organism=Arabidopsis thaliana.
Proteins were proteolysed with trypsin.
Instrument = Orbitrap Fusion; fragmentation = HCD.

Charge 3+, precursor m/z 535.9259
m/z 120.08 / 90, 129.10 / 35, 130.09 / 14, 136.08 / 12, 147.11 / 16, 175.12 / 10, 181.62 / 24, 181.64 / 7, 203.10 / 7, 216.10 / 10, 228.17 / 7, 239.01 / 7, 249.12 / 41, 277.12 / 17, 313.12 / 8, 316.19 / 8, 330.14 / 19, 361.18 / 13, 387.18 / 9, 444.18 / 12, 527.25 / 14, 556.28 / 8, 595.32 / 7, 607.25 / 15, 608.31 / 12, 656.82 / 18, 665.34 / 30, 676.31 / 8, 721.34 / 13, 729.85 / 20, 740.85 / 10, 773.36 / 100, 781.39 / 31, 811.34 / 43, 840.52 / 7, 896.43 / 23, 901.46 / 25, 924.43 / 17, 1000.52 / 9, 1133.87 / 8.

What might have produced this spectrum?
FENSQVKPWEGER
ID confidence: very high
Could also be: nothing close

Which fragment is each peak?
imm F = 120.08; y1+ = 175.12; internal-SQ = 216.10; internal-VK = 228.17; a2+ = 249.12; b2+ = 277.12; y5-NH3++ = 330.14; y3+ = 361.18; y6++ = 387.18; y9-NH3++ = 556.28; y10++ = 608.31; y11-NH3++ = 656.82; y11++ = 665.34; y5+ = 676.31; y12-NH3++ = 721.34; y12++ = 729.85; y6+ = 773.36; y7+ = 901.46; y8+ = 1000.52

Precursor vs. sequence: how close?
The theoretical m/z is 535.9267, which gives an error of -1.5 ppm.

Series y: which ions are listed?
y1, y3, y5, y6, y7, y8, y10, y11 and y12.

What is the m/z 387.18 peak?
m/z 387.18 corresponds to y6++, i.e. the last 6 residues (PWEGER), charge 2+.